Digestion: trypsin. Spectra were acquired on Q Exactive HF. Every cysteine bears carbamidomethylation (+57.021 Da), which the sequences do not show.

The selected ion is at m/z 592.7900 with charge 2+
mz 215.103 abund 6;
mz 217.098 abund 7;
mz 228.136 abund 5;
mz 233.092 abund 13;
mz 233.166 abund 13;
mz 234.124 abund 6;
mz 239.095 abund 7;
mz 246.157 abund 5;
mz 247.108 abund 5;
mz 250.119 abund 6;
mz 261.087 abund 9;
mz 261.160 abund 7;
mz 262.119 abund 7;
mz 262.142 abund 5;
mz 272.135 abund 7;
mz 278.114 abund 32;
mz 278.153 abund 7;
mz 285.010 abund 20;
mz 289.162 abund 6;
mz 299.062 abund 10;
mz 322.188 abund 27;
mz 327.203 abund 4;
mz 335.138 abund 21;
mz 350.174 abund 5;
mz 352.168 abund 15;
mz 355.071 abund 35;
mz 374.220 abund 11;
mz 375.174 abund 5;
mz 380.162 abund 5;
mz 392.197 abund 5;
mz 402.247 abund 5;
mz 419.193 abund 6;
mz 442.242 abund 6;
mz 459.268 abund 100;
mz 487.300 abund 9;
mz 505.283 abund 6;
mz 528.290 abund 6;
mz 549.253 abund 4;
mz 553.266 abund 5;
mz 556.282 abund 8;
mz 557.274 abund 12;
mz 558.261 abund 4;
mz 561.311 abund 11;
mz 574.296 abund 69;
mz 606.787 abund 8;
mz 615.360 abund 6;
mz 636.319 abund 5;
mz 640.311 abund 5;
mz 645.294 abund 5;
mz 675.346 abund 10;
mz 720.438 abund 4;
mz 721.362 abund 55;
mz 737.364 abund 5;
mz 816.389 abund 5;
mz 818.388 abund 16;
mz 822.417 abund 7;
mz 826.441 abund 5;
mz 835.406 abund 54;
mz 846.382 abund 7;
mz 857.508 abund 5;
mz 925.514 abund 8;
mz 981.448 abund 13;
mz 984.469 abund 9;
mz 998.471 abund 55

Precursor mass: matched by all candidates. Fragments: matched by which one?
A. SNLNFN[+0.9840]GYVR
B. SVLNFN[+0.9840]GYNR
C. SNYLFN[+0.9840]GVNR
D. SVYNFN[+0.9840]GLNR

D
b and y ions matched to peaks: 0 for A, 3 for B, 1 for C and 8 for D.

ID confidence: confident, 99%
Ion assignments: y4 459.27, y5 574.30, y8 998.47, y6 721.36, y7 835.41, int YN 278.11, y7-NH3 818.39, y8-NH3 981.45, y5-NH3 557.27, int NF 262.12, y2-NH3 272.14, y2 289.16, int NF-CO 234.12, y4-NH3 442.24, int YN-CO 250.12, b3 350.17, y3 402.25, int LN 228.14